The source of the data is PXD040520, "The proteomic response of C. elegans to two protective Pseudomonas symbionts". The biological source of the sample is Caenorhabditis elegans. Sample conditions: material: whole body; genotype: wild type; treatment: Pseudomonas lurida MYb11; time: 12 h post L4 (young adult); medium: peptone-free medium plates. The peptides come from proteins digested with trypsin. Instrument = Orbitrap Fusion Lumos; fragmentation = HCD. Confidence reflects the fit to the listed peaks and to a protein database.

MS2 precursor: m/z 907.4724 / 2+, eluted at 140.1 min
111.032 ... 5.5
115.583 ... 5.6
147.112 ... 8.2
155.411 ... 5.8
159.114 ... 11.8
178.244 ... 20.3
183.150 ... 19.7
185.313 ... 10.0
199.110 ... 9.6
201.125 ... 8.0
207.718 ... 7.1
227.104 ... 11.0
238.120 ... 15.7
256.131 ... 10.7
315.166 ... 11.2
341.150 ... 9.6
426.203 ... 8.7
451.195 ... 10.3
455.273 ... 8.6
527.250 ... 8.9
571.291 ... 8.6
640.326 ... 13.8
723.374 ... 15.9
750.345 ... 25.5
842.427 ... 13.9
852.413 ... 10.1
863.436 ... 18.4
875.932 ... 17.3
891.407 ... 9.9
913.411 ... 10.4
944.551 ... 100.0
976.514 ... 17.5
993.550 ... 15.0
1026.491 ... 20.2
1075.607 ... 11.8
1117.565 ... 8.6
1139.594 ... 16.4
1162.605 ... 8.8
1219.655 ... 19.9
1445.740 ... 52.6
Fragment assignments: 944.551 y8; 1445.740 y13; 1219.655 y11; 723.374 y13 2+; 238.120 b3-H2O; 1075.607 y9; 256.131 b3; 1162.605 y10; 147.112 y1
Possible identities:
1) GTPLPEGSMPPFLTIEK | 90%
PTMs: none | Chemical formula: C83H132N18O25S | Theoretical neutral mass: 1812.9332 Da | Intensity explained: 39% | Backbone bonds with an ion: 7 of 16 | Protein match: NadR/Ttd14 AAA domain-containing protein (unc-132, O01619) | Residues whose order the peaks leave open: G1-P3, P5-E6, P10-E16